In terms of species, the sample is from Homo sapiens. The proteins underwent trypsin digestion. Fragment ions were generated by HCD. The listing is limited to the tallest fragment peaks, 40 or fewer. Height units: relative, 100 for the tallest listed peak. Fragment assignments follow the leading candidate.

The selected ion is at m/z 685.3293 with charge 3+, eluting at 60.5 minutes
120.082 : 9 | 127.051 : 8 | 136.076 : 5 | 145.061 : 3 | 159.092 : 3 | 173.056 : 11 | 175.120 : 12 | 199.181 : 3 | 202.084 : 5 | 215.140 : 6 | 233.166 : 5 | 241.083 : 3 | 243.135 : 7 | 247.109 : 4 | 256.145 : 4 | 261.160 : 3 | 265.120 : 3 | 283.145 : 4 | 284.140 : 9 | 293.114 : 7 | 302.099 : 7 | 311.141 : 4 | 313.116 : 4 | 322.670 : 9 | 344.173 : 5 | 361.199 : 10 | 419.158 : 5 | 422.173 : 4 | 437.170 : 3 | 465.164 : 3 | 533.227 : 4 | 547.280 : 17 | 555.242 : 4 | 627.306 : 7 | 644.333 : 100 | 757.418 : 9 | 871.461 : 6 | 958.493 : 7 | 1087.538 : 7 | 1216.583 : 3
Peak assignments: 120.082 -> F immonium | 136.076 -> Y immonium | 145.061 -> a2 | 159.092 -> W immonium | 173.056 -> b2 | 175.120 -> y1 | 202.084 -> internal SN | 215.140 -> internal LE-CO | 233.166 -> internal FI-CO | 243.135 -> internal LE | 256.145 -> internal PW-CO | 261.160 -> internal FI | 265.120 -> internal EY-CO | 283.145 -> internal YF-CO | 284.140 -> internal PW | 293.114 -> internal EY | 302.099 -> b3 | 311.141 -> internal YF | 322.670 -> y4 2+ | 344.173 -> y2-NH3 | 361.199 -> y2 | 437.170 -> a4 | 465.164 -> b4 | 547.280 -> y3 | 627.306 -> y4-NH3 | 644.333 -> y4 | 757.418 -> y5 | 871.461 -> y6 | 958.493 -> y7 | 1087.538 -> y8 | 1216.583 -> y9
Peptide matches:
1. GDEYFILEESNLPWWR (0.99)
Modifications: none | Error: +3.9 ppm | Intensity explained: 88% | Cleavages seen: 12 of 15 | Source protein: Tyrosine-protein kinase BTK (BTK, Q06187) | Residues whose order the peaks leave open: G1-D2, F5-L7